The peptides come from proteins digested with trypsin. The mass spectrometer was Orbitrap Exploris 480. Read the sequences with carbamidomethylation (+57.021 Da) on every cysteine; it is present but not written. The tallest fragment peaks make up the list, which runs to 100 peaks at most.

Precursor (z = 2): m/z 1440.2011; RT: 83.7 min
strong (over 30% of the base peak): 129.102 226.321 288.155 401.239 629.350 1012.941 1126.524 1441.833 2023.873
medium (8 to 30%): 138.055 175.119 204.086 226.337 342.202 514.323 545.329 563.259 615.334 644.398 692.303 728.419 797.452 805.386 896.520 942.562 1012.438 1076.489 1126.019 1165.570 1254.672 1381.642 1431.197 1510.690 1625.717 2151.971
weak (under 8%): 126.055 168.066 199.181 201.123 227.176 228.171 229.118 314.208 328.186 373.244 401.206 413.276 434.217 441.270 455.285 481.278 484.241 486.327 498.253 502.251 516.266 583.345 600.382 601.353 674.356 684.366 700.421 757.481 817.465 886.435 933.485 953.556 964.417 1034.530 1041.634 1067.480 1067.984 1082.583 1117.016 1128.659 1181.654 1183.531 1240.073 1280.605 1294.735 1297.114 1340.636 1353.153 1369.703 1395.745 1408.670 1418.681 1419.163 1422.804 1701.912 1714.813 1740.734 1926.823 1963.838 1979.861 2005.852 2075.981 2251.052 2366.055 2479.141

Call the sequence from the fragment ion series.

Precursor record: m/z 1440.2011 | charge 2+ | neutral mass 2878.388 Da.

y ladder, read from the C-terminal end, beginning with water plus a proton (19.018):
y1 175.119: +156.101 = R
y3 434.217: +259.098 = a gap consistent with C(+57.02) + V, or M + Q
y4 563.259: +129.042 = E
y5 692.303: +129.044 = E
y6 805.386: +113.083 = L/I
y7 933.485: +128.099 = K
y8 1034.530: +101.045 = T
y9 1165.570: +131.040 = M
y10 1280.605: +115.035 = D
y11 1381.642: +101.037 = T
y12 1510.690: +129.048 = E
y13 1625.717: +115.027 = D
y14 1740.734: +115.017 = D
y15 1926.823: +186.089 = W
y16 2023.873: +97.050 = P
y17 2151.971: +128.098 = K
y18 2251.052: +99.081 = V
Remaining mass between the last y ion and MH+: 628.34 = a stretch that the mass alone does not identify

Reading the b ions from the N-terminus, with a proton (1.007) as the start:
b? 288.155: +287.148 = a gap consistent with M + R
b? 401.239: +113.084 = L/I
b? 514.323: +113.084 = L/I
b? 629.350: +115.027 = D
b? 728.419: +99.069 = V
b? 953.556: +225.137 = a gap consistent with K + P
b? 1254.672: +301.116 = a gap consistent with D + W
b? 1369.703: +115.031 = D
b? 1714.813: +345.110 = a stretch that the mass alone does not identify

What the steps support is <287.148>LLDVKPWDDETDMTKLEE<259.098>R; they leave the rest open. Read L as L or I.

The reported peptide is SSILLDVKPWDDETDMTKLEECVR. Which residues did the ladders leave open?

Gap 287.148 -> SSI (287.148)
Gap 259.098 -> C[Carbamidomethyl]V (259.099)
Its calculated mass is 2878.373 Da, and the precursor gives 2878.388.

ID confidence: probable
Peaks accounted for: [(175.119, "y1"), (434.217, "y3"), (563.259, "y4"), (692.303, "y5"), (805.386, "y6"), (933.485, "y7"), (1034.530, "y8"), (1165.570, "y9"), (1280.605, "y10"), (1381.642, "y11"), (1510.690, "y12"), (1625.717, "y13"), (1740.734, "y14"), (1926.823, "y15"), (2023.873, "y16"), (1012.438, "y16++"), (2151.971, "y17"), (1076.489, "y17++"), (2251.052, "y18"), (1126.019, "y18++"), (2366.055, "y19"), (1183.531, "y19++"), (2479.141, "y20"), (1240.073, "y20++"), (288.155, "b3"), (401.239, "b4"), (514.323, "b5"), (629.350, "b6"), (728.419, "b7"), (953.556, "b9"), (1254.672, "b11"), (1369.703, "b12"), (1714.813, "b15"), (1353.153, "b23++"), (2005.852, "y16-H2O"), (1067.480, "y17-H2O++"), (1067.984, "y17-NH3++"), (1117.016, "y18-H2O++"), (373.244, "a4"), (486.327, "a5"), (601.353, "a6"), (700.421, "a7"), (1431.197, "precursor-H2O++"), (199.181, "int(IL-CO)"), (201.123, "int(SI)"), (227.176, "int(IL)"), (228.171, "int(VK)"), (229.118, "int(LD)"), (314.208, "int(SIL)"), (328.186, "int(LDV)"), (342.202, "int(LLD)"), (441.270, "int(LLDV)"), (455.285, "int(ILLD)"), (1012.941, "y16++ isotope"), (1126.524, "y18++ isotope")]